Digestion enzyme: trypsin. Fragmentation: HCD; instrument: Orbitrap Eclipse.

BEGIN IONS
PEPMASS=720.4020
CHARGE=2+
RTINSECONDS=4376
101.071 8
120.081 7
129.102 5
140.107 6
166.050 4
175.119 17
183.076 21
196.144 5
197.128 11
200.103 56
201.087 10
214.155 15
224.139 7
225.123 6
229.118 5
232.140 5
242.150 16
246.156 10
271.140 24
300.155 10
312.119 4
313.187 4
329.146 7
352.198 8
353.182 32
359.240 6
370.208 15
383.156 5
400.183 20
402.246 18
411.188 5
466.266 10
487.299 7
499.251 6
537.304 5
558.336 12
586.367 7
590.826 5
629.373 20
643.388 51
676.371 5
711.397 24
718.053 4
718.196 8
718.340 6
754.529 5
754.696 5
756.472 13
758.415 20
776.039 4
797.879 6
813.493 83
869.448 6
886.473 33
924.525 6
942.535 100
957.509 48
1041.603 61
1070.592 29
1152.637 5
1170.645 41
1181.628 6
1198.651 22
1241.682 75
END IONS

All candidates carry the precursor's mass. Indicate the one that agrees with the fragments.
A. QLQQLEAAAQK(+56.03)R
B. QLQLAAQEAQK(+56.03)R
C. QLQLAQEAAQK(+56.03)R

The answer is C.

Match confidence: 90%
Ion assignments: 957.509 is y8; 886.473 is y7; 353.182 is b3-NH3; 1070.592 is y9; 271.140 is int(AAQ); 711.397 is parent-H2O++; 1198.651 is y10; 629.373 is y5; 400.183 is int(AQEA); 758.415 is y6; 175.119 is y1; 242.150 is b2; 214.155 is a2; 370.208 is b3; 558.336 is y4; 466.266 is b4-NH3; 101.071 is a1; 352.198 is b3-H2O; 224.139 is b2-H2O; 329.146 is int(AQE); 487.299 is y3; 869.448 is y7-NH3; 225.123 is b2-NH3; 1181.628 is y10-NH3; 359.240 is y2; 590.826 is y10-H2O++; 537.304 is b5-NH3; 313.187 is int(QLA)